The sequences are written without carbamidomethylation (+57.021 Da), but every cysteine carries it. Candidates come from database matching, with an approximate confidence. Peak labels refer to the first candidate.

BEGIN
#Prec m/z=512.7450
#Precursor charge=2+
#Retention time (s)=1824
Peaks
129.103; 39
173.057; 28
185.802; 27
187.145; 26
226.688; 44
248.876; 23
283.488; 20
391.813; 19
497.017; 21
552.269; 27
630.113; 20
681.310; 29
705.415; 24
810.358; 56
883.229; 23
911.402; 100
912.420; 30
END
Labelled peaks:
129.103	y1-H2O
187.145	a2
552.269	y4
681.310	y5
810.358	y6
911.402	y7
What it could be:
#1 ITEEEFEK (99%)
Molecular formula: C45H69N9O18; Explained intensity: 50%; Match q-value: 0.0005; Protein's organism: Homo sapiens; Measured neutral mass: 1023.475 Da

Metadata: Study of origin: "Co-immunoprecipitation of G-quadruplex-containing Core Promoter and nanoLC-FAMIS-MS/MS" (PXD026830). Derived from Homo sapiens. Recorded for this sample: strain: HEK293T; material: nuclear extract; extract: pull-down with biotinylated G4-containing core promoter DNA; treatment: TMPyP4; dose: 20 µM. Enzyme used for proteolysis: trypsin. Mass spectrometer Orbitrap Exploris 480, fragmentation HCD.